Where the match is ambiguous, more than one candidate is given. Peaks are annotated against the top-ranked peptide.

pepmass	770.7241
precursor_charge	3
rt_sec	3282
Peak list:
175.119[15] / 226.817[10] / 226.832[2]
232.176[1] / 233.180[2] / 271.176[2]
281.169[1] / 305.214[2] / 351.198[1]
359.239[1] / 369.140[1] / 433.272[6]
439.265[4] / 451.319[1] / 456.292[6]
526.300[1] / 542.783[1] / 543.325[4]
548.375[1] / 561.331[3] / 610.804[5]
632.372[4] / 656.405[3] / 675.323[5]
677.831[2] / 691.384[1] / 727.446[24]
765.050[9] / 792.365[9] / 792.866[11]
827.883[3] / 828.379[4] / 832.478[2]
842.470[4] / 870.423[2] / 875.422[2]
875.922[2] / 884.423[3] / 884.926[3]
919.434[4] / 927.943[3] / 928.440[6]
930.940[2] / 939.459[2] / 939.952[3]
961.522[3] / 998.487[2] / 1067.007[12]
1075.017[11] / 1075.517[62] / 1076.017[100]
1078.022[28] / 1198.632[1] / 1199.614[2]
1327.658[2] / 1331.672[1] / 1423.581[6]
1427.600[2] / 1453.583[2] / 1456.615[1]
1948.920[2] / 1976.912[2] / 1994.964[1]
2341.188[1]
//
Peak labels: {"y(1)": 175.119, "y(2)-NH3": 271.176, "tag ion": 305.214, "y(3)": 359.239, "b(1)": 433.272, "y(4)-NH3": 439.265, "y(4)": 456.292, "y(5)-NH3": 526.300, "y(5)": 543.325, "b(2)": 561.331, "b(3)": 632.372, "y(6)": 656.405, "y(12)^2+": 675.323, "y(7)": 727.446, "precursor-NH3^3+": 765.050, "b(5)": 832.478, "y(8)": 842.470, "y(16)^2+": 875.422, "y(16)^2+ isotope": 875.922, "y(17)-NH3^2+": 930.940, "y(17)^2+": 939.459, "b(6)": 961.522}
ID: (+304.21)-QQASLEEQNNDALSPAIR + a sodium ion in place of a proton (+21.982 Da) (site open)
Chance of being right: 90%

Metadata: Peptides were produced with trypsin as the protease. The spectra were recorded on Orbitrap Fusion Lumos.